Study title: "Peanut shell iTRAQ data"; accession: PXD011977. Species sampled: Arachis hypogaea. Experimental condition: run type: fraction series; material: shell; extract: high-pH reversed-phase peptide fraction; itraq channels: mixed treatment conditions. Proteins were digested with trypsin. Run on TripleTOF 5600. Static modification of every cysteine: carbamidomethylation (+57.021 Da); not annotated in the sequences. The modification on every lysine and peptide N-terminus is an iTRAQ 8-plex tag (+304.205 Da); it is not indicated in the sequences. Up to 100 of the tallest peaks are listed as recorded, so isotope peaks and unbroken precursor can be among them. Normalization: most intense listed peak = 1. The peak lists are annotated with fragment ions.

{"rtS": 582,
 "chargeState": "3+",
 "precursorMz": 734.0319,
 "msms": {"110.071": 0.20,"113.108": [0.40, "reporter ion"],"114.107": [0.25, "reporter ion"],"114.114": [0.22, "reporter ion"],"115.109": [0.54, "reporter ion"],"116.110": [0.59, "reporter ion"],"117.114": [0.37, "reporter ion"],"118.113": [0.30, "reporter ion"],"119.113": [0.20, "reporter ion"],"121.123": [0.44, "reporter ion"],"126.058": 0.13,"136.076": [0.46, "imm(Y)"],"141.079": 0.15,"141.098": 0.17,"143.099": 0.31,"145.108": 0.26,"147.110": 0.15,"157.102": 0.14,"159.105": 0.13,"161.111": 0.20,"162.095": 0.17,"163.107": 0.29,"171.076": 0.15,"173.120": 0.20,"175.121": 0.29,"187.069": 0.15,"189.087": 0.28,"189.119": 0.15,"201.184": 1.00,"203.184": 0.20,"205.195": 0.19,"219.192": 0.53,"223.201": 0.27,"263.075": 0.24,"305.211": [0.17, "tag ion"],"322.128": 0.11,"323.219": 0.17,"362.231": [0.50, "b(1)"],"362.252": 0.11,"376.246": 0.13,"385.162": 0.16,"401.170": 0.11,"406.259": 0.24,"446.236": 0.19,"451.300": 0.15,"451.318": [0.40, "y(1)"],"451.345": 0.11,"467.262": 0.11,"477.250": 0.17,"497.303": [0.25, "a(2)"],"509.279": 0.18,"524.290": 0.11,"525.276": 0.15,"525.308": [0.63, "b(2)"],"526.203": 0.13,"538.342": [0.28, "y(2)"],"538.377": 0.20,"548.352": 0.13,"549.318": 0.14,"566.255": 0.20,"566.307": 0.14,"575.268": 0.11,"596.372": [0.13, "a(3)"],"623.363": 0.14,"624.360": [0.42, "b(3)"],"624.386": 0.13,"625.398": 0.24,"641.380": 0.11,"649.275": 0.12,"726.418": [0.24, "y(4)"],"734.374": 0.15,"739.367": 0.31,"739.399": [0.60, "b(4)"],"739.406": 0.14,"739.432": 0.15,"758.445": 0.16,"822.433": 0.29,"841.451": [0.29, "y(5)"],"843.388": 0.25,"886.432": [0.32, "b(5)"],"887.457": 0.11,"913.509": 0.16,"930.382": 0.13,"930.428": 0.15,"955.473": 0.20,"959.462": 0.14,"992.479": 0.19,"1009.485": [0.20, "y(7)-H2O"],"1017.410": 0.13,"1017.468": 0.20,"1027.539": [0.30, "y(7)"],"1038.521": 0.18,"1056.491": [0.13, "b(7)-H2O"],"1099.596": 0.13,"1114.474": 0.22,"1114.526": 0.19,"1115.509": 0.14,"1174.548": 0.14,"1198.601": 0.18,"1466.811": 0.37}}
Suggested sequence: GYVDM(+15.99)STVDADTSSK
Chance of being right: 99%
Molecular formula: C78[13C]14H150N22[15N]2O35S; Matched intensity: 38%; Cleavages seen: 10 of 14; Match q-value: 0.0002; Protein: Glyoxylate/succinic semialdehyde reductase (Ahy_A02g009788, A0A445EID0); Species: Arachis hypogaea; Residues the ladder does not order: S6-V8, D9-A10, T12-S13